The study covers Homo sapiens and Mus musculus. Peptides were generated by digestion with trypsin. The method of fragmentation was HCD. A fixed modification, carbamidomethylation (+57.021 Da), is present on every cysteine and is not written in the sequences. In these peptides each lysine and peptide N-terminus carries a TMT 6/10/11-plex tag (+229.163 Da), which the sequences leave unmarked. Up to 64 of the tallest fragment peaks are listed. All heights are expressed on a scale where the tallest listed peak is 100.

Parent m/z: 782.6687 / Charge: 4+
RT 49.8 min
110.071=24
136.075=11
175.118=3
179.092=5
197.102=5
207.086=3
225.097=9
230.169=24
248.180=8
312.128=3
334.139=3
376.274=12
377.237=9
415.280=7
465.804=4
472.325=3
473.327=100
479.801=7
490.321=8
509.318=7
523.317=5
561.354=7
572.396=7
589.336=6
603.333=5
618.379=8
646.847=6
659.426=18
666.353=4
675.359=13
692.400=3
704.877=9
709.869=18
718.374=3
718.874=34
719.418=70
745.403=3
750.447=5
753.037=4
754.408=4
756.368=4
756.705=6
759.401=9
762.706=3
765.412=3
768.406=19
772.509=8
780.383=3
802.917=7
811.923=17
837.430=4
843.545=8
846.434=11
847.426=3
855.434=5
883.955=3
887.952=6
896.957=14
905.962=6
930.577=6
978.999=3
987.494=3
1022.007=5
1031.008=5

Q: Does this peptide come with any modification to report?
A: Nope.

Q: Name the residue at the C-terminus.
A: K = lysine.

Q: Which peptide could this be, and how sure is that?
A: KLEESCSGSVSSTYSHSALSVPK, 99%

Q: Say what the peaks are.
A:
110.071 imm(H)
136.075 imm(Y)
197.102 int. SH-CO
207.086 int. SH-H2O
225.097 int. SH
230.169 tag ion
312.128 int. SHS
376.274 y1
415.280 b3^2
473.327 y2
479.801 b4^2
523.317 b5^2
572.396 y3
603.333 b6^2
646.847 b7^2
659.426 y4
666.353 b8-H2O^2
675.359 b8^2
709.869 b9-H2O^2
718.874 b9^2
759.401 b10-H2O^2
768.406 b10^2
772.509 y5
802.917 b11-H2O^2
811.923 b11^2
843.545 y6
846.434 b12-H2O^2
855.434 b12^2
896.957 b13-H2O^2
905.962 b13^2
930.577 y7
987.494 b14^2
1022.007 b15-H2O^2
1031.008 b15^2